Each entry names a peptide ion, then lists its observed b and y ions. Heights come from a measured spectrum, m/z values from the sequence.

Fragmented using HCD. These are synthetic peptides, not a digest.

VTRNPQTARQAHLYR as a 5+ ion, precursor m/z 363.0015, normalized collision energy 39
175.119 100 y1
201.123 3 b2
294.666 16 y4²⁺
330.185 4 y5²⁺
338.182 84 y2
338.858 1 y8³⁺
357.224 13 b3
372.540 3 y9³⁺
394.214 1 y6²⁺
415.227 1 y10³⁺
451.266 84 y3
454.245 5 b12³⁺
471.267 13 b4
472.265 7 y7²⁺
507.783 10 y8²⁺
512.786 1 b9²⁺
558.307 19 y9²⁺
571.308 4 y14³⁺
588.325 17 y4
612.334 2 b11²⁺
622.336 7 y10²⁺
659.362 11 y5
670.863 1 y11²⁺
787.421 8 y6

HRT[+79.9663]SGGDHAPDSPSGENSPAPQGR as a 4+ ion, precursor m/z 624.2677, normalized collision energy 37
175.119 5 y1
229.130 13 y4²⁺
232.140 2 y2
294.167 6 b2
313.174 16 y6²⁺
356.690 2 y7²⁺
360.199 5 y3
433.502 2 b12³⁺
457.252 63 y4
464.675 14 b8²⁺
500.193 12 b9²⁺
528.289 19 y5
625.342 100 y6
649.749 14 b12²⁺
712.374 12 y7
741.792 4 b14²⁺
770.302 7 b15²⁺
786.335 6 y23³⁺
791.283 13 b7
826.417 9 y8
834.824 14 b16²⁺
891.845 4 b17²⁺
928.342 5 b8
999.379 15 b9

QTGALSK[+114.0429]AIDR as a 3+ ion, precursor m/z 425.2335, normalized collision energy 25
175.119 13 y1
202.119 4 y3²⁺
230.114 6 b2
237.637 2 y4²⁺
290.146 24 y2
358.172 4 b4
358.706 21 y5²⁺
402.222 42 y6²⁺
403.230 57 y3
458.764 20 y7²⁺
471.256 5 b5
474.267 100 y4
494.283 6 y8²⁺
522.793 12 y9²⁺
558.288 4 b6
573.317 5 y10²⁺
716.405 8 y5
803.437 12 y6
916.521 2 y7

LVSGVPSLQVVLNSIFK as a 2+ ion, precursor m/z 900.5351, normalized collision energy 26
213.160 9 b2
294.181 4 y2
300.192 2 b3
357.213 40 b4
456.282 23 b5
494.297 1 y4
608.340 4 y5
624.372 3 y11²⁺
672.898 37 y12²⁺
721.424 5 y6
722.432 4 y13²⁺
794.459 2 y15²⁺
820.493 7 y7
881.509 1 b9
919.561 6 y8
980.578 1 b10
1047.620 7 y9
1160.704 3 y10
1247.736 4 y11
1344.789 100 y12
1500.878 2 y14
1587.911 5 y15

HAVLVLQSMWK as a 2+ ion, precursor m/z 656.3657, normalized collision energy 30
147.113 11 y1
209.103 100 b2
308.172 33 b3
317.208 3 b6²⁺
333.192 21 y2
381.237 1 b7²⁺
421.256 20 b4
424.753 4 b8²⁺
464.233 6 y3
520.324 18 b5
551.265 15 y4
583.313 3 b10²⁺
633.408 10 b6
679.323 11 y5
761.467 7 b7
792.407 25 y6
848.499 11 b8
891.476 24 y7
979.539 8 b9
1004.560 44 y8
1103.628 71 y9
1165.619 3 b10
1174.665 35 y10

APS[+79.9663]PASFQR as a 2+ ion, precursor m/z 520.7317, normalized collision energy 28
169.097 18 b2
175.119 9 y1
303.178 4 y2
336.096 34 b3
353.188 32 y6²⁺
433.148 2 b4
450.246 10 y3
485.213 100 y8²⁺
504.185 4 b5
537.278 47 y4
608.315 18 y5
705.368 90 y6
872.366 16 y7

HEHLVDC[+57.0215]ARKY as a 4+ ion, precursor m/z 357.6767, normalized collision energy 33
182.081 31 y1
202.587 50 b3²⁺
259.130 12 b4²⁺
267.109 64 b2
308.664 10 b5²⁺
310.176 10 y2
349.176 36 y5²⁺
366.177 24 b6²⁺
387.866 7 y9³⁺
404.168 74 b3
406.690 43 y6²⁺
456.224 29 y7²⁺
466.277 10 y3
512.766 7 y8²⁺
517.252 38 b4
537.314 38 y4
697.345 55 y5
812.372 100 y6
911.440 7 y7

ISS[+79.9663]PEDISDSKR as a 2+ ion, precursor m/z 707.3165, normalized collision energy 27
175.119 12 y1
201.123 7 b2
303.214 2 y2
368.122 23 b3
390.246 17 y3
410.712 4 y7²⁺
475.233 2 y8²⁺
505.273 8 y4
523.759 100 y9²⁺
592.305 44 y5
594.217 4 b5
607.258 26 y10²⁺
650.774 20 y11²⁺
705.389 32 y6
709.244 13 b6
820.416 51 y7
822.328 2 b7
949.458 10 y8
1024.387 3 b9
1046.511 73 y9
1213.510 3 y10
1300.542 2 y11

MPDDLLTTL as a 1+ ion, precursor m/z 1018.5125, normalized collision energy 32
229.101 6 b2
233.150 6 y2
334.197 4 y3
459.154 100 b4
572.238 83 b5
685.323 36 b6
786.370 11 b7

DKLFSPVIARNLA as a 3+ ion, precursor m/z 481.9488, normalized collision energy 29
203.139 4 y2
244.129 4 b2
296.160 3 b5²⁺
329.206 9 y6²⁺
344.687 16 b6²⁺
357.213 3 b3
394.221 1 b7²⁺
427.266 8 y8²⁺
473.283 11 y4
486.282 3 b9²⁺
504.282 6 b4
544.320 59 y5
564.332 2 b10²⁺
591.314 41 b5
621.354 13 b11²⁺
657.404 100 y6
677.896 2 b12²⁺
688.366 8 b6
756.473 9 y7
787.435 23 b7
853.525 2 y8

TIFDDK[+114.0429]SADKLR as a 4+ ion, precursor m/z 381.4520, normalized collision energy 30
175.119 30 y1
208.653 4 y3²⁺
215.139 29 b2
266.166 5 y4²⁺
288.203 25 y2
301.685 7 y5²⁺
345.201 22 y6²⁺
362.207 1 b3
416.298 48 y3
436.890 9 y10³⁺
466.270 35 y7²⁺
523.783 41 y8²⁺
531.325 40 y4
581.297 78 y9²⁺
602.362 35 y5
654.831 17 y10²⁺
689.394 100 y6
931.532 3 y7

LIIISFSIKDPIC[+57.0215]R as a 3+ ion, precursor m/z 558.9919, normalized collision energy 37
175.119 7 y1
227.175 37 b2
335.150 2 y2
340.259 3 b3
394.708 4 y6²⁺
451.250 2 y7²⁺
494.766 7 y8²⁺
545.286 100 y4
568.300 7 y9²⁺
611.816 20 y10²⁺
660.313 19 y5
668.358 15 y11²⁺
724.900 11 y12²⁺
788.408 21 y6
901.492 10 y7
988.524 19 y8
1135.593 5 y9
1222.625 17 y10